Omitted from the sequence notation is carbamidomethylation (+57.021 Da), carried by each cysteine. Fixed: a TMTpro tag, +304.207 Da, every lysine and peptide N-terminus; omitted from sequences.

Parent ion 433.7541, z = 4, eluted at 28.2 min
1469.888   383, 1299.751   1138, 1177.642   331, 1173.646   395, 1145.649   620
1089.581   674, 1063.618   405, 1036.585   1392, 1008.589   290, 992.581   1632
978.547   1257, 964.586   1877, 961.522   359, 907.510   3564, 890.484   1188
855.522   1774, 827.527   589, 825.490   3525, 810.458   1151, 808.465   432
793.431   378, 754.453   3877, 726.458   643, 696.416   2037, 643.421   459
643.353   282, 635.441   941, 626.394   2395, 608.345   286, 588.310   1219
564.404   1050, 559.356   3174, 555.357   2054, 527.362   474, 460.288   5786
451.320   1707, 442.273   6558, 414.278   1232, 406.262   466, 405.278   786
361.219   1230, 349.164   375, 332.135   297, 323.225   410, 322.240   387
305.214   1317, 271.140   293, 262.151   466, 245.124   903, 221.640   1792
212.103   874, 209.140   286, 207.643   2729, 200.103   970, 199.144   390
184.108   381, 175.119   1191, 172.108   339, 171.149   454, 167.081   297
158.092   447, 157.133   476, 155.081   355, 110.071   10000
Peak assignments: 110.071 (H immonium) | 158.092 (y1-NH3+) | 171.149 (int(VV-CO)) | 172.108 (y3-H2O++) | 175.119 (y1+) | 184.108 (int(PN-CO)) | 199.144 (int(VV)) | 200.103 (int(AQ)) | 212.103 (int(PN)) | 221.640 (b1++) | 245.124 (y2-NH3+) | 262.151 (y2+) | 271.140 (int(AQA)) | 305.214 (intact tag) | 349.164 (int(PNH)) | 361.219 (y3+) | 414.278 (a1+) | 442.273 (b1+) | 460.288 (y4+) | 527.362 (a2+) | 555.357 (b2+) | 559.356 (y5+) | 626.394 (b3+) | 696.416 (y6+) | 726.458 (a4+) | 754.453 (b4+) | 793.431 (y7-NH3+) | 808.465 (b5-NH3+) | 810.458 (y7+) | 825.490 (b5+) | 890.484 (y8-NH3+) | 907.510 (y8+) | 961.522 (y9-NH3+) | 978.547 (y9+) | 1008.589 (a7+) | 1036.585 (b7+) | 1089.581 (y10-NH3+) | 1145.649 (a8+) | 1173.646 (b8+) | 1177.642 (y11+)
Best match: HLAQAPNHVVVSR
Certainty: 99%
Mods: only the fixed ones; Formula: C70[13C]7H127N23[15N]2O20; Precursor error: +0.5 ppm; Matched intensity: 76%; Cleavages seen: 12 of 12; Specificity: one end was not made by the enzyme

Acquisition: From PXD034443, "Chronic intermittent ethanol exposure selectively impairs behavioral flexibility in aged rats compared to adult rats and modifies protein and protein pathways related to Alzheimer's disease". Taxonomy: Rattus norvegicus. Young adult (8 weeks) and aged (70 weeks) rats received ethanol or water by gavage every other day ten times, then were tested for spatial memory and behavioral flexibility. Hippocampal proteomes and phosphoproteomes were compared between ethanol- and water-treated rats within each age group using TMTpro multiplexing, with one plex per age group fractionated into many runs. Sample details: material: hippocampus; time: aged (70 weeks old at start); tmt mix: ethanol gavage and water gavage rats; fraction: 4. Protease used: trypsin. The instrument was Q Exactive HF.